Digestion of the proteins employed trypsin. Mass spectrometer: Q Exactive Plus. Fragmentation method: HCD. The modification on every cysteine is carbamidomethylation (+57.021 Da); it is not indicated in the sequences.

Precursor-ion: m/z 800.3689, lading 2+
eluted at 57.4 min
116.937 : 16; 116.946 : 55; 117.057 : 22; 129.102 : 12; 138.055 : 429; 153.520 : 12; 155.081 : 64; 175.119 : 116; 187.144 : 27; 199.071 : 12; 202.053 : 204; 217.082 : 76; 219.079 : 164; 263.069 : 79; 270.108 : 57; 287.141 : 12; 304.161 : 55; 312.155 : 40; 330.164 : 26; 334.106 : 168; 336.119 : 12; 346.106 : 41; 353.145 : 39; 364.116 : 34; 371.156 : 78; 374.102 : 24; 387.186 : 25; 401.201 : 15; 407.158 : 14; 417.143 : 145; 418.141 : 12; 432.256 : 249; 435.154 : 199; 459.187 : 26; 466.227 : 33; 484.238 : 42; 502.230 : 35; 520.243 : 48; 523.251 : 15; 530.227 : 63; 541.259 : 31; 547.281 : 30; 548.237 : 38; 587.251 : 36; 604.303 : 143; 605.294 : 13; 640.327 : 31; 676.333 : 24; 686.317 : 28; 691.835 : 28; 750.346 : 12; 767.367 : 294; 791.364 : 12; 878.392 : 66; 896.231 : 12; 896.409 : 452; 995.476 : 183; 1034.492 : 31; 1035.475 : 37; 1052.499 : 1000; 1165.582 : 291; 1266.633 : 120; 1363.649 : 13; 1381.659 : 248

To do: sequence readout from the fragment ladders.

The precursor is at m/z 800.3689, its charge is 2+, and its neutral mass is 1598.723 Da.

Start at 19.018 (water plus a proton) and follow the y series from the C-terminus:
y1 175.119: +156.101 = R
y2 304.161: +129.042 = E
y3 432.256: +128.095 = K
y4 547.281: +115.025 = D
y5 604.303: +57.022 = G
y6 767.367: +163.064 = Y
y7 896.409: +129.042 = E
y8 995.476: +99.067 = V
y9 1052.499: +57.023 = G
y10 1165.582: +113.083 = L/I
y11 1266.633: +101.051 = T
y12 1381.659: +115.026 = D
Spacing between the final y ion and MH+: 218.07 = possibly A + M(+15.99), or M + S (order not shown)

b ladder, starting at 1.007 for a proton, read from the N-terminus:
b2 219.079: +218.072 = possibly A + M(+15.99), or M + S (order not shown)
b3 334.106: +115.027 = D
b4 435.154: +101.048 = T
b5 548.237: +113.083 = L/I

Sequence with mass gaps: [gap 218.072]DTLGVEYGDKER. Read L as L or I.

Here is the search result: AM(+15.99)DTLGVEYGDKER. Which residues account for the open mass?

218.072 Da is AM(+15.99), whose residues add up to 218.073.
Total: 1598.725 Da calculated, 1598.723 Da from the precursor.

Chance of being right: 99%
Ions assigned:
| m/z | ion |
|---|---|
| 175.119 | y1 +R |
| 304.161 | y2 +E |
| 432.256 | y3 +K |
| 547.281 | y4 +D |
| 604.303 | y5 +G |
| 767.367 | y6 +Y |
| 896.409 | y7 +E |
| 995.476 | y8 +V |
| 1052.499 | y9 +G |
| 1165.582 | y10 +L |
| 1266.633 | y11 +T |
| 1381.659 | y12 +D |
| 219.079 | b2 +AM(+15.99) |
| 334.106 | b3 +D |
| 435.154 | b4 +T |
| 548.237 | b5 +L |
| 750.346 | y6-NH3 |
| 878.392 | y7-H2O |
| 1034.492 | y9-H2O |
| 1035.475 | y9-NH3 |
| 1363.649 | y12-H2O |
| 155.081 | b2-CH4SO |
| 270.108 | b3-CH4SO |
| 371.156 | b4-CH4SO |
| 417.143 | b4-H2O |
| 484.238 | b5-CH4SO |
| 530.227 | b5-H2O |
| 541.259 | b6-CH4SO |
| 587.251 | b6-H2O |
| 640.327 | b7-CH4SO |
| 686.317 | b7-H2O |
| 407.158 | a4 |
| 520.243 | a5 |
| 791.364 | precursor-H2O²⁺ |
| 199.071 | DT-H2O internal |
| 217.082 | DT internal |
| 263.069 | M(+15.99)D internal |
| 312.155 | DTL-H2O internal |
| 330.164 | DTL internal |
| 336.119 | YGD internal |
| 346.106 | M(+15.99)DT-H2O internal |
| 364.116 | M(+15.99)DT internal |
| 387.186 | DTLG internal |